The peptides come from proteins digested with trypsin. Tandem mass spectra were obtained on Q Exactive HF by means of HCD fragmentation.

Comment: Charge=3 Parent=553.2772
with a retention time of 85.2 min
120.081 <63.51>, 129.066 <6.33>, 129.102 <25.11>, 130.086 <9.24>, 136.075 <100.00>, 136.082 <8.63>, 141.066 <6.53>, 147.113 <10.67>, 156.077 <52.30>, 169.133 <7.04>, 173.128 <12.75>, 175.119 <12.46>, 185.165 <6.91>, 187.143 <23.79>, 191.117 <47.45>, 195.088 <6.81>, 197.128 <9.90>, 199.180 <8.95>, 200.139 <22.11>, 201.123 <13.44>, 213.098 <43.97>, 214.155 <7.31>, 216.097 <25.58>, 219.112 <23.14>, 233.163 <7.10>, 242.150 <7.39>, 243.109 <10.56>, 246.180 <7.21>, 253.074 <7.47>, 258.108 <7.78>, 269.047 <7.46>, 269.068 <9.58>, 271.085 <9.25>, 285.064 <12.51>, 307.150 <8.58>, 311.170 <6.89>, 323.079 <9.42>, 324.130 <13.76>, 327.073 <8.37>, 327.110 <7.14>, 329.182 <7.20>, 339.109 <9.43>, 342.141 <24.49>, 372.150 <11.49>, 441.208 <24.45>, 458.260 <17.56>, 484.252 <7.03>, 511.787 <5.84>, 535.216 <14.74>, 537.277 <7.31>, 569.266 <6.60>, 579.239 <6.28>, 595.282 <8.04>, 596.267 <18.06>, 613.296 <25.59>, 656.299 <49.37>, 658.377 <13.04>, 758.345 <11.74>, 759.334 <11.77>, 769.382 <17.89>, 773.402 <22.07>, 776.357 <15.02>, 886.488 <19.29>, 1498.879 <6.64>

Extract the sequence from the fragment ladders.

A neutral mass of 1656.810 Da follows from the precursor at m/z 553.2772 with charge 3+.

The y series is read from the C-terminus and starts from water plus a proton (19.018):
y1 156.077: +137.059 = H
y2 213.098: +57.021 = G
y3 342.141: +129.043 = E
y4 441.208: +99.067 = V
y5 569.266: +128.058 = Q
y6 656.299: +87.033 = S
y7 769.382: +113.083 = L/I
Going from the last y ion to the whole peptide (MH+): 888.44 = a gap of unknown composition

In the b series, reading runs from the N-terminus and begins at a proton (1.007):
b2 242.150: +241.143 = perhaps L/I + Q (order unknown)
b4 484.252: +242.102 = perhaps N + Q (order unknown)
b5 613.296: +129.044 = E
b6 776.357: +163.061 = Y

Joining the ladders at b 776.357 and y 769.382: 113.09 = L/I

Reading, N- to C-terminus: [241.143][242.102]EYLLSQVEGH (unresolved stretches are given as masses). Leu and Ile weigh the same, so both are written L.

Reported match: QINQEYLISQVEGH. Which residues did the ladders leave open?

- QI: calculated 241.143, observed 241.143
- NQ: calculated 242.102, observed 242.102
Total: 1656.811 Da calculated, 1656.810 Da from the precursor.

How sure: 99%
Peak annotations:
y1: 156.077
y2: 213.098
y3: 342.141
y4: 441.208
y5: 569.266
y6: 656.299
y7: 769.382
b2: 242.150
b4: 484.252
b5: 613.296
b6: 776.357
y2-H2O: 195.088
y3-H2O: 324.130
b5-H2O: 595.282
b5-NH3: 596.267
b6-H2O: 758.345
b6-NH3: 759.334
a2: 214.155
IS-CO internal: 173.128
IS internal: 201.123
SQ internal: 216.097
NQ internal: 243.109
QE internal: 258.108
ISQ-H2O internal: 311.170
ISQ internal: 329.182
NQE internal: 372.150
NQEY internal: 535.216
imm(Y): 136.075